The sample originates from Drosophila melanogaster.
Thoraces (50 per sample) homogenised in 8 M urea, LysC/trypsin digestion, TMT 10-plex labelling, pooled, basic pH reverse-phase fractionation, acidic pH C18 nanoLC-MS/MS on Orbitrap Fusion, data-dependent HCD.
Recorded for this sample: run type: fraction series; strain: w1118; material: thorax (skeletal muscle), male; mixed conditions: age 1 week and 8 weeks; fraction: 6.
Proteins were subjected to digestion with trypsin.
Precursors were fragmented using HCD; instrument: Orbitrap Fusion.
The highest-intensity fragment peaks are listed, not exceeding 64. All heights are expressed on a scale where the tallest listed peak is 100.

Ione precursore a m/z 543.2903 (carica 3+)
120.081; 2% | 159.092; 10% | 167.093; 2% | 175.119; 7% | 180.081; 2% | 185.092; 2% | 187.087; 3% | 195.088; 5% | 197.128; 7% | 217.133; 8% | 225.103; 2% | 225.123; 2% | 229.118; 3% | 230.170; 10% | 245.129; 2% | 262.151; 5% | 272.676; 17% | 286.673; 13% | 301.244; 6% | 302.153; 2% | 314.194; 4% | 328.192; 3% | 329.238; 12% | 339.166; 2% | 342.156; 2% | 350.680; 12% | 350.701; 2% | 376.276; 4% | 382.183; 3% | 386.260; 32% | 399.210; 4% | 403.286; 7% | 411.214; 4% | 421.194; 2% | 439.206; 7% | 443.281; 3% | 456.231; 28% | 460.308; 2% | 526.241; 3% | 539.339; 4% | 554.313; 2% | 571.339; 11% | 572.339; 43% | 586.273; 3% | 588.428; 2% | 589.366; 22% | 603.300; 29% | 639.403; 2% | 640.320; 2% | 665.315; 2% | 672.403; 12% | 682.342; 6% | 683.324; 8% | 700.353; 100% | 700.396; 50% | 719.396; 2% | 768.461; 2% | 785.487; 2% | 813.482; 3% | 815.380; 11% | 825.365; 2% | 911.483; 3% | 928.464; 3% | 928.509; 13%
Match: [TMT6plex]-VGWQIDPFGHSR (almost certain, 99%)
Modifications: a TMT 6/10/11-plex tag on the N-terminus | Elemental formula: C72[13C]4H111N20[15N]O19 | Precursor mass error: +1.3 ppm | Intensity explained: 78% | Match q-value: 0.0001 | Order not fixed by the main ion series: none
Annotated peaks:
120.081 → imm. F
159.092 → imm. W
167.093 → internal-GH-CO
175.119 → y1
195.088 → internal-GH
217.133 → internal-PF-CO
229.118 → internal-ID
230.170 → tag ion
245.129 → internal-PF
262.151 → y2
301.244 → a1
302.153 → y5++
329.238 → b1
342.156 → internal-FGH
350.680 → y6++
382.183 → y3-NH3
386.260 → b2
399.210 → y3
439.206 → y4-NH3
456.231 → y4
526.241 → internal-PFGHS
572.339 → b3
586.273 → y5-NH3
603.300 → y5
672.403 → a4
682.342 → y6-H2O
683.324 → y6-NH3
700.353 → y6
700.396 → b4
785.487 → a5
813.482 → b5
815.380 → y7
911.483 → b6-NH3
928.464 → y8
928.509 → b6